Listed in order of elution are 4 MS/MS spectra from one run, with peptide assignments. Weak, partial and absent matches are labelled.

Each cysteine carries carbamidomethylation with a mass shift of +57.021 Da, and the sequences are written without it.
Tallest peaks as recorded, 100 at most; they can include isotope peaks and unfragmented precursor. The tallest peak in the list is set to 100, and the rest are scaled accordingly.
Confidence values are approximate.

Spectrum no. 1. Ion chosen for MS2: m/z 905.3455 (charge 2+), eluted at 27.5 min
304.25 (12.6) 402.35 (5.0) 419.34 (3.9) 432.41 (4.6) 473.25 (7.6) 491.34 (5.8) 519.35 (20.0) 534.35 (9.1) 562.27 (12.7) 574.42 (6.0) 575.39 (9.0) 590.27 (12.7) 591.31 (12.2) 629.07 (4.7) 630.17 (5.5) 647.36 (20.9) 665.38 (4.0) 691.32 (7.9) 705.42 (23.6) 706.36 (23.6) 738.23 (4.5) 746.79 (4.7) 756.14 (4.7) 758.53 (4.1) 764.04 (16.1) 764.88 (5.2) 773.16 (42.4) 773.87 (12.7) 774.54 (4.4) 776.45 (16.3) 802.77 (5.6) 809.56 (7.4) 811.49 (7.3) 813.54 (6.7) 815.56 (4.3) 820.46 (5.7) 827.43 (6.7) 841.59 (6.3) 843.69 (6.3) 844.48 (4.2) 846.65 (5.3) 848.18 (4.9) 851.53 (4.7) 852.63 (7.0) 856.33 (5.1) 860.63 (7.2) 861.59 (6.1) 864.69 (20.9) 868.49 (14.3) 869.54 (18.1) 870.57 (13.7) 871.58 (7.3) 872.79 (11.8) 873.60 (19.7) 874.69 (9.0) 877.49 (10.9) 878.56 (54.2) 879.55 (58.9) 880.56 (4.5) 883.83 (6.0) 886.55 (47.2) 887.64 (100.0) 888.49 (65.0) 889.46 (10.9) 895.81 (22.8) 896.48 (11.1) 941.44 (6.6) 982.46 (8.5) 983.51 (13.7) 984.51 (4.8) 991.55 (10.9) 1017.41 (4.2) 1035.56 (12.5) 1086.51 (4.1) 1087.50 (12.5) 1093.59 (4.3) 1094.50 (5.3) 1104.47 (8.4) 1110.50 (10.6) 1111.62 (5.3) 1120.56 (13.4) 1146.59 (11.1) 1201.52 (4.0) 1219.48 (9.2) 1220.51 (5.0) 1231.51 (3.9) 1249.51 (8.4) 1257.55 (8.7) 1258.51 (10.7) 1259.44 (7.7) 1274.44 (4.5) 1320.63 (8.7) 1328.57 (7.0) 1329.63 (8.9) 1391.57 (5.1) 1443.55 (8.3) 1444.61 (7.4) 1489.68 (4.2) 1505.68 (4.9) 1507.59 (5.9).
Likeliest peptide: TYTDAM(+15.99)QNYN(+0.98)GN(+0.98)DER
ID confidence: probable
Modifications: oxidation on M6, deamidation on N10 and deamidation on N12
Calculated mass: 1808.6795 Da
Error: -1.7 ppm
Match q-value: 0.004
Fragment assignments:
| m/z | ion |
|---|---|
| 304.25 | y2 |
| 402.35 | y3-NH3 |
| 419.34 | y3 |
| 534.35 | y4 or b5-H2O |
| 665.38 | y11^2+ |
| 773.16 | y13^2+ |
| 827.43 | b7 |
| 851.53 | y7-H2O |
| 869.54 | y7 |
| 896.48 | p-H2O^2+ |
| 941.44 | b8 |
| 983.51 | y8 |
| 984.51 | y8 iso1 |
| 1086.51 | b9-H2O |
| 1087.50 | b9-NH3 |
| 1093.59 | y9-H2O |
| 1094.50 | y9-NH3 |
| 1104.47 | b9 |
| 1201.52 | b10-H2O |
| 1219.48 | b10 |
| 1220.51 | b10 iso1 |
| 1258.51 | y10 |
| 1329.63 | y11 |
| 1391.57 | b12 |
| 1489.68 | b13-NH3 |

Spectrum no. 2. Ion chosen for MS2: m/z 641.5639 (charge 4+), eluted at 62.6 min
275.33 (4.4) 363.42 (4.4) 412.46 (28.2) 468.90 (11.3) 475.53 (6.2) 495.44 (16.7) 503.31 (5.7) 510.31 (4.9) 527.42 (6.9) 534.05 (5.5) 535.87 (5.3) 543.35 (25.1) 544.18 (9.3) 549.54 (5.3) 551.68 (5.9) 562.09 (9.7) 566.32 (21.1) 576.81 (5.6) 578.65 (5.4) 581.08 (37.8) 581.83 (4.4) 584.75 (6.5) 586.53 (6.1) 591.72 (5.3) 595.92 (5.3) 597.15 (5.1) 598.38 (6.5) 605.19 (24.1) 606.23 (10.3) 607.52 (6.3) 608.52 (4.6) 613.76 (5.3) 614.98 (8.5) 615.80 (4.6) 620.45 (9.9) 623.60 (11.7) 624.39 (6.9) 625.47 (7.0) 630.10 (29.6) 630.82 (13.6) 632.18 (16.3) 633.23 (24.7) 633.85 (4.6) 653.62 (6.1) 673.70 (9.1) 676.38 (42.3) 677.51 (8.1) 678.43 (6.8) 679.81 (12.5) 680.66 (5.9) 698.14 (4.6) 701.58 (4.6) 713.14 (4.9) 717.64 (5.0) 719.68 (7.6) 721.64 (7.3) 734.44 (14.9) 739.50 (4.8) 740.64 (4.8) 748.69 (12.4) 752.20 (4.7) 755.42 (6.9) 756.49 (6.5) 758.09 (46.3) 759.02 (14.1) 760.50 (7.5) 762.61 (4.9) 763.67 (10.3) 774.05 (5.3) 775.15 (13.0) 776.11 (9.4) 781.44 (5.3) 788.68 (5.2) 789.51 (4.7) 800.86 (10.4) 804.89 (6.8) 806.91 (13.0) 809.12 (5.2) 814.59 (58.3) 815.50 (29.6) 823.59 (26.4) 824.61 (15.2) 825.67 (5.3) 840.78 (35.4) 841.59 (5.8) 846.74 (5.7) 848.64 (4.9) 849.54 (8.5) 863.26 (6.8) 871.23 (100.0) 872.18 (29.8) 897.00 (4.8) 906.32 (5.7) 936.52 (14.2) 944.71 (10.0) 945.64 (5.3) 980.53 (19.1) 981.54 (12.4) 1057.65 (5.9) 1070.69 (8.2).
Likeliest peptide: AVLKDPN(+0.98)DHTVCYLLFANQSEK
ID confidence: probable
Modifications: deamidation on N7
Calculated mass: 2562.2424 Da
Error: -6.2 ppm
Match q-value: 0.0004
Fragment assignments:
| m/z | ion |
|---|---|
| 412.46 | b4 or y7^2+ |
| 468.90 | y8^2+ |
| 527.42 | b5 |
| 581.08 | b15^3+ |
| 605.19 | y5 |
| 606.23 | y5 iso1 |
| 676.38 | y6 |
| 677.51 | y6 iso1 |
| 679.81 | y17^3+ |
| 739.50 | b7 |
| 758.09 | b13^2+ |
| 763.67 | b20^3+ |
| 814.59 | b14^2+ |
| 823.59 | y7 |
| 824.61 | y7 iso1 |
| 871.23 | b15^2+ |
| 936.52 | y8 |
| 944.71 | b16^2+ |

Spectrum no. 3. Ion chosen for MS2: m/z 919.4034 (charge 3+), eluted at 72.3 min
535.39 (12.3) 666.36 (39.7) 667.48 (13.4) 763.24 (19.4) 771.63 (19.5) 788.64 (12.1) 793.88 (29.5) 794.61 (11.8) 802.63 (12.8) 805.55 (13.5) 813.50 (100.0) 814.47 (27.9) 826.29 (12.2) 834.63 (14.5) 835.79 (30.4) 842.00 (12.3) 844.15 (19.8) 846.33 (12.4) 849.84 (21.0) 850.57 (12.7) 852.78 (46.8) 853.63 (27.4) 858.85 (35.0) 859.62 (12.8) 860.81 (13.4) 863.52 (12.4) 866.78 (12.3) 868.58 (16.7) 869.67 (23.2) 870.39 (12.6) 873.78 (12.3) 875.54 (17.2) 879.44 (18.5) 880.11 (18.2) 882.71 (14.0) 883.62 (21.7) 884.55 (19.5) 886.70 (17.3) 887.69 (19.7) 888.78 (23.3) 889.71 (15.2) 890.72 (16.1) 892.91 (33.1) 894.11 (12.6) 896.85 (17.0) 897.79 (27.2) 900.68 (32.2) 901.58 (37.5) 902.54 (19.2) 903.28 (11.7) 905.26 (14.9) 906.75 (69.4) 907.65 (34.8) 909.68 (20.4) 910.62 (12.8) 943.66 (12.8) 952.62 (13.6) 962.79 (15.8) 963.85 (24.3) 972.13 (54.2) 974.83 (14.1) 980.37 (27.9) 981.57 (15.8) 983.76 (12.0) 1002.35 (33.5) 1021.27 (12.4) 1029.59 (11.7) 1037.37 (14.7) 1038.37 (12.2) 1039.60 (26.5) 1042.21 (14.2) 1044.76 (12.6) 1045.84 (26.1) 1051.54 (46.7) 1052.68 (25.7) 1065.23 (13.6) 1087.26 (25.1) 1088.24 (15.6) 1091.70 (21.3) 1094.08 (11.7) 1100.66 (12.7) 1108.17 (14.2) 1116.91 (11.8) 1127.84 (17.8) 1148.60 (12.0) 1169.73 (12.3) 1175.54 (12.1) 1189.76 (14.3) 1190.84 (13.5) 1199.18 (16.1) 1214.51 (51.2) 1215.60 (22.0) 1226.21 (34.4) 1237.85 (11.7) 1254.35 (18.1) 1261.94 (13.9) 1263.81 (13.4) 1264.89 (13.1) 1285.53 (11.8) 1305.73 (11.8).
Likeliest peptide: MVEYEEAQAYADDNSLLFMETSAK with an M+1 precursor
ID confidence: possible
Also possible: MVEYEEAQAYADDN(+0.98)SLLFMETSAK - unlikely
Fragment assignments for the leading candidate:
| m/z | ion |
|---|---|
| 535.39 | y5 |
| 666.36 | y6 |
| 667.48 | y6 iso1 |
| 771.63 | y14^2+ |
| 813.50 | y7 |
| 814.47 | y7 iso1 |
| 852.78 | y15^2+ |
| 858.85 | b15^2+ |
| 906.75 | b16-H2O^2+ |
| 952.62 | y17^2+ |
| 972.13 | b17^2+ |
| 980.37 | b8 |
| 981.57 | b8 iso1 |
| 1039.60 | y9 |
| 1051.54 | b9 |
| 1175.54 | b20^2+ |
| 1214.51 | b10 |
| 1215.60 | b10 iso1 |
| 1226.21 | b21^2+ |
| 1285.53 | b11 |

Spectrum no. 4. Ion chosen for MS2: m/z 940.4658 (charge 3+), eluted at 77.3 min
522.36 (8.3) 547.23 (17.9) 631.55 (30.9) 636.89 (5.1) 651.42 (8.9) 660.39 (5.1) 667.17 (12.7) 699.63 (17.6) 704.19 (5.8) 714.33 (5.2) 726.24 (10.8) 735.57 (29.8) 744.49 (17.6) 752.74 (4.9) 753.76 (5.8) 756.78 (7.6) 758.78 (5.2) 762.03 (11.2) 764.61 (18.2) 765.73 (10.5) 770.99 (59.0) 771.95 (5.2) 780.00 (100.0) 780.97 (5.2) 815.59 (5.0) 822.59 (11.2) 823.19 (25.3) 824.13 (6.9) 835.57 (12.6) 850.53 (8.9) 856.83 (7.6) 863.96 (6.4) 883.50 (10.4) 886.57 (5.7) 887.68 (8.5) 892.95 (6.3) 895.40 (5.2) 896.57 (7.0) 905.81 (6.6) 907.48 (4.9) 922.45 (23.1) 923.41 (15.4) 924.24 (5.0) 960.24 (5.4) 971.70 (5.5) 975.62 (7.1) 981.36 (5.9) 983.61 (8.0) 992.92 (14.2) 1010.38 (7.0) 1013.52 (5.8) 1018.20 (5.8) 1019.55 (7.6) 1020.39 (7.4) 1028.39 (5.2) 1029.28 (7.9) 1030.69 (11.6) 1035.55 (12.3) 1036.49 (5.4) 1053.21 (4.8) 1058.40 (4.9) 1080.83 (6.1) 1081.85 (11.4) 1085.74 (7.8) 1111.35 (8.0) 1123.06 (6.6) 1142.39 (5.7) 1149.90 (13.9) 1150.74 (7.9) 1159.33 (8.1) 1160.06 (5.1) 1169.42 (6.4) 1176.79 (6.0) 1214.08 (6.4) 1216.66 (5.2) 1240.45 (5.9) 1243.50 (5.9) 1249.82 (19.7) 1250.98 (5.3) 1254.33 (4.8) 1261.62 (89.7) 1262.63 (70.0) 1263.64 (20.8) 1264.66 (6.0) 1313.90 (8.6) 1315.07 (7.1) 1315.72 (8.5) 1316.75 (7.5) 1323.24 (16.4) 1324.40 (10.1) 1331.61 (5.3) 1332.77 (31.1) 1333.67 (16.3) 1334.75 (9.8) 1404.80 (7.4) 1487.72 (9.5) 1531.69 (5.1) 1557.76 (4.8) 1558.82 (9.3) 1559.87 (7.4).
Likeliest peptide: RLSLESEGAN(+0.98)EGATAAPELSALEEAFR
ID confidence: probable
Modifications: deamidation on N10
Calculated mass: 2818.3621 Da
Error: +4.8 ppm
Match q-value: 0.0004
Fragment assignments:
| m/z | ion |
|---|---|
| 522.36 | y4 |
| 631.55 | y11^2+ |
| 651.42 | y5 |
| 667.17 | y12^2+ |
| 735.57 | b15-H2O^2+ |
| 744.49 | b15^2+ |
| 764.61 | y6 |
| 765.73 | y6 iso1 |
| 770.99 | b16-H2O^2+ |
| 780.00 | b16^2+ |
| 815.59 | b7 |
| 835.57 | y7 |
| 892.95 | b18^2+ |
| 922.45 | y8 |
| 923.41 | y8 iso1 |
| 992.92 | b20^2+ |
| 1035.55 | y9 |
| 1036.49 | y9 iso1 |
| 1111.35 | y22^2+ |
| 1149.90 | b23^2+ |
| 1214.08 | b24^2+ |
| 1249.82 | b25^2+ |
| 1261.62 | y11 |
| 1262.63 | y11 iso1 |
| 1315.72 | b13 or y12-NH3 |
| 1323.24 | b26^2+ or y26-H2O^2+ |
| 1332.77 | y12 |
| 1333.67 | y12 iso1 |
| 1487.72 | b15 |
| 1558.82 | b16 |
| 1559.87 | b16 iso1 |

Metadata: The sample was taken from Mus musculus. Tissue protein extracts separated by SDS-PAGE (65 µg), gel slices digested in-gel with trypsin; phosphopeptides enriched by SCX fractionation and IMAC; LC-MS/MS on LTQ-Velos-Orbitrap. The sample: run type: fraction series; material: brain; extract: whole proteome, in-gel tryptic digest; fraction: 10. The digesting enzyme was trypsin. Precursor fragmentation: CID. Fragment tolerance: 0.5 m/z.